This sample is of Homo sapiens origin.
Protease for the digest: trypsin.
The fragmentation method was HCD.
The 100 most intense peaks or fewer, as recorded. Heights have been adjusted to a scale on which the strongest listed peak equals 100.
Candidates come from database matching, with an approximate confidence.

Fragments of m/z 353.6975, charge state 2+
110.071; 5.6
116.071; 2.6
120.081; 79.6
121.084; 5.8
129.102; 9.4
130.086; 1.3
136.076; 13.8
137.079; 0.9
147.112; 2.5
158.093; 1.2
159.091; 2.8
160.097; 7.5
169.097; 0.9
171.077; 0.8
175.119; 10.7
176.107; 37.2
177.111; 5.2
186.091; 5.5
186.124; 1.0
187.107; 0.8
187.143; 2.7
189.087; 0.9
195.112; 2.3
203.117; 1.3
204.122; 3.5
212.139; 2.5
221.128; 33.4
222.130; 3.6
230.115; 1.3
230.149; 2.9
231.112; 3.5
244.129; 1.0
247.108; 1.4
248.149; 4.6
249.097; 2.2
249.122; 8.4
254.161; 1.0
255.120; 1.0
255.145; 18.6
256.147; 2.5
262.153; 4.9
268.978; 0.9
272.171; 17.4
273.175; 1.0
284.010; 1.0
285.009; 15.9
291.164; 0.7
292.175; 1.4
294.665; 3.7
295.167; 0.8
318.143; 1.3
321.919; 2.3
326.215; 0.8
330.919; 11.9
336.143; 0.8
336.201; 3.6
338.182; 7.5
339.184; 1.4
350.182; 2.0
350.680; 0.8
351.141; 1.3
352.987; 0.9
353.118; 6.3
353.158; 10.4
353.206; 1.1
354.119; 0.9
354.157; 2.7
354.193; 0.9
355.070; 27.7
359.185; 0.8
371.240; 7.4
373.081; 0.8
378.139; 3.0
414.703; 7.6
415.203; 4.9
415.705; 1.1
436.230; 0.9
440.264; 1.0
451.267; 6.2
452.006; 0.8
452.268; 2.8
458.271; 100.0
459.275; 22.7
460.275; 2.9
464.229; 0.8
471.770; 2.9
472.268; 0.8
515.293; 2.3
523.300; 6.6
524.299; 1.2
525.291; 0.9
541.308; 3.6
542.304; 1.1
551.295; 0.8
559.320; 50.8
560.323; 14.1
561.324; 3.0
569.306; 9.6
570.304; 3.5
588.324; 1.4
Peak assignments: 120.08 F immonium | 121.08 F immonium 13C | 158.09 y1-NH3 | 169.10 int. SV-H2O | 171.08 int. TS-H2O | 175.12 y1 | 187.11 int. SV | 189.09 int. TS | 221.13 a2 | 222.13 a2 13C | 231.11 b2-H2O | 249.12 b2 | 254.16 y2-H2O | 255.15 y2-NH3 | 256.15 y2-NH3 13C | 272.17 y2 | 273.18 y2 13C | 318.14 b3-H2O | 371.24 y3 | 440.26 y4-H2O | 458.27 y4 | 459.28 y4 13C | 460.28 y4 13C2 | 541.31 y5-H2O | 559.32 y5 | 560.32 y5 13C | 561.32 y5 13C2
Proposed peptides: {"FTSVPR": 0.99}
Modified residues: none | Chemical formula: C32H51N9O9 | Calculated monoisotopic mass: 705.3810 Da | Matched intensity: 57% | Bond coverage: 5 of 5 | From protein: AT-rich interactive domain-containing protein 4B (ARID4B, Q4LE39) | Protein positions: 222-227 | Taxon: Homo sapiens